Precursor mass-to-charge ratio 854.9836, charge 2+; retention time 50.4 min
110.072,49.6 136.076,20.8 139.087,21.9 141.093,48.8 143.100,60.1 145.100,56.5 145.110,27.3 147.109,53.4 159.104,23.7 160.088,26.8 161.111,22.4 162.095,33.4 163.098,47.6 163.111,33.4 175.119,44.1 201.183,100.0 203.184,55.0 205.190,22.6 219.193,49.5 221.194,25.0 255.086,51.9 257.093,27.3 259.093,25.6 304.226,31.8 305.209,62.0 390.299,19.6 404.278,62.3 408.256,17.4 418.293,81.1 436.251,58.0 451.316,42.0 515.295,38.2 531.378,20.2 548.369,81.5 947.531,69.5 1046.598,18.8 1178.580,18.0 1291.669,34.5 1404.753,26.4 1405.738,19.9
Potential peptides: {"[+304.2054]-ILASTQFEPTAAR": "90%"}
Modified residues: an iTRAQ 8-plex tag on the N-terminus; Error: +3.7 ppm; Matched intensity: 16%; Cleavages seen: 4 of 12; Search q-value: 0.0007; Protein match: Endoplasmic reticulum aminopeptidase 1 (ERAP1, Q9NZ08); Location: 176-188
Peak labels: 175.119 (y(1)), 390.299 (a(1)), 418.293 (b(1)), 515.295 (y(5)), 531.378 (b(2)), 1178.580 (y(11)), 1291.669 (y(12))

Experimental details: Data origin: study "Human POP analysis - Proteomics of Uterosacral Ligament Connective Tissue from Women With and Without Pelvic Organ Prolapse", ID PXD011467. Taxon: Homo sapiens. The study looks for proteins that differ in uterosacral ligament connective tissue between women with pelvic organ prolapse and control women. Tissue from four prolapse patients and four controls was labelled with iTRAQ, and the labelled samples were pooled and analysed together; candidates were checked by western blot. Sample details: material: uterosacral ligament connective tissue. Digestion of the proteins employed trypsin. Instrument for these spectra: Q Exactive.